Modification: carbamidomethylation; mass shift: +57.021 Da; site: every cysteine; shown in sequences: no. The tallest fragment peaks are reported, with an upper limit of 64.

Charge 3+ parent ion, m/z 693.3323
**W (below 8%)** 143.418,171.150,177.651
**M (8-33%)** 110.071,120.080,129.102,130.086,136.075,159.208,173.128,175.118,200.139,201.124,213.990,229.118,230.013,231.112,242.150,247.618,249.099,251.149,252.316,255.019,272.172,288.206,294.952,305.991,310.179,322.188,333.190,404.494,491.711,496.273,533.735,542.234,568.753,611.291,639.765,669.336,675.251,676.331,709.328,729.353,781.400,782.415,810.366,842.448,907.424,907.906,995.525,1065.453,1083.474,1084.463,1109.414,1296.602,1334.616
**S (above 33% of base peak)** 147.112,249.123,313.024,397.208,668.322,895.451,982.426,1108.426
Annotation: {"y1": 147.112, "y2": 310.179, "y3": 397.208, "y4": 496.273, "y5": 611.291, "y6": 668.322, "y7": 781.400, "y8": 895.451, "b2": 251.149, "b3": 322.188, "b8": 709.328, "b9": 810.366, "b11": 982.426, "b11^2+": 491.711, "b12": 1083.474, "b12^2+": 542.234, "b14": 1296.602, "y1-H2O": 129.102, "y1-NH3": 130.086, "y13-NH3^2+": 676.331, "b12-H2O": 1065.453, "int. TV-CO": 173.128, "int. TV": 201.124, "immonium H": 110.071, "immonium Y": 136.075}
Candidate sequences: {"LHAGSGADTGDTVNIGDVSYK with an M+1 precursor": "90%"}
Formula: C87H137N25O34
Theoretical neutral mass: 2075.9760 Da
Explained intensity: 51%
Bond coverage: 14 of 20
From protein: von Willebrand factor A domain-containing protein 8 (VWA8, A3KMH1)
Location: 46-66
Taxon: Homo sapiens
Residues whose order the peaks leave open: L1-H2, G4-D8, G10-D11

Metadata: Source species: Homo sapiens. Tandem mass spectra were obtained by HCD.